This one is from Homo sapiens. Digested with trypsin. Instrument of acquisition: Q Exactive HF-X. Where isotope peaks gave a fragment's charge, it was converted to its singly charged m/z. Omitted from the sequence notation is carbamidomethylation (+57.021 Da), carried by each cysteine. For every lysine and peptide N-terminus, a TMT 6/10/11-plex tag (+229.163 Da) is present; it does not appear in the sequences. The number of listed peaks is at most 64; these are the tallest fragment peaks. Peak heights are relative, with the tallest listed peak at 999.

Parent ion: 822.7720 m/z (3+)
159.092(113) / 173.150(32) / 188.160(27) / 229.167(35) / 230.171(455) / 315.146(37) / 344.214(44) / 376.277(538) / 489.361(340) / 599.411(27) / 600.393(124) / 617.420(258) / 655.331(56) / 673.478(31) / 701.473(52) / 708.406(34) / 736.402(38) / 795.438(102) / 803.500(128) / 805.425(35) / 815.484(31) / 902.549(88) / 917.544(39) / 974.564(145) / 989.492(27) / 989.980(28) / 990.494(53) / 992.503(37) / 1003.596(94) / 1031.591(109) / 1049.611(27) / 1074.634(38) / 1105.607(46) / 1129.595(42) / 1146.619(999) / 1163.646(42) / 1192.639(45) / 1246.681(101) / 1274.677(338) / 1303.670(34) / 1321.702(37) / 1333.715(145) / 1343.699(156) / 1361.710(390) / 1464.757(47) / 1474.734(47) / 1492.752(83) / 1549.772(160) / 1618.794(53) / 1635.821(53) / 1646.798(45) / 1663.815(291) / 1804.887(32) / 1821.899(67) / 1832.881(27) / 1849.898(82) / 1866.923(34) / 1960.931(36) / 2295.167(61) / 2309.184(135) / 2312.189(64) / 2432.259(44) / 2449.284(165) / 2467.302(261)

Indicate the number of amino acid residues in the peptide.
15 residues in total.

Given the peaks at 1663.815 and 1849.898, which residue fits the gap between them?
Observed difference: 186.083. Matching residue: tryptophan (W). Residue mass: 186.079.

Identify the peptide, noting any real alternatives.
NKSNEDQSMGNWQIK (0.99)

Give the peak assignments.
  159.092 W immonium
  230.171 intact tag
  315.146 internal-WQ
  344.214 b(1)+
  376.277 y(1)+
  489.361 y(2)+
  599.411 y(3)-H2O+
  600.393 y(3)-NH3+
  617.420 y(3)+
  673.478 a(2)+
  701.473 b(2)+
  803.500 y(4)+
  902.549 b(4)+
  917.544 y(5)+
  974.564 y(6)+
  1003.596 a(5)+
  1031.591 b(5)+
  1105.607 y(7)+
  1129.595 b(6)-NH3+
  1146.619 b(6)+
  1192.639 y(8)+
  1246.681 a(7)+
  1274.677 b(7)+
  1303.670 y(9)-NH3+
  1333.715 a(8)+
  1343.699 b(8)-H2O+
  1361.710 b(8)+
  1464.757 a(9)+
  1474.734 b(9)-H2O+
  1492.752 b(9)+
  1549.772 b(10)+
  1635.821 a(11)+
  1646.798 b(11)-NH3+
  1663.815 b(11)+
  1821.899 a(12)+
  1832.881 b(12)-NH3+
  1849.898 b(12)+
  1960.931 b(13)-NH3+

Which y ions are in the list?
y1, y2, y3, y4, y5, y6, y7 and y8.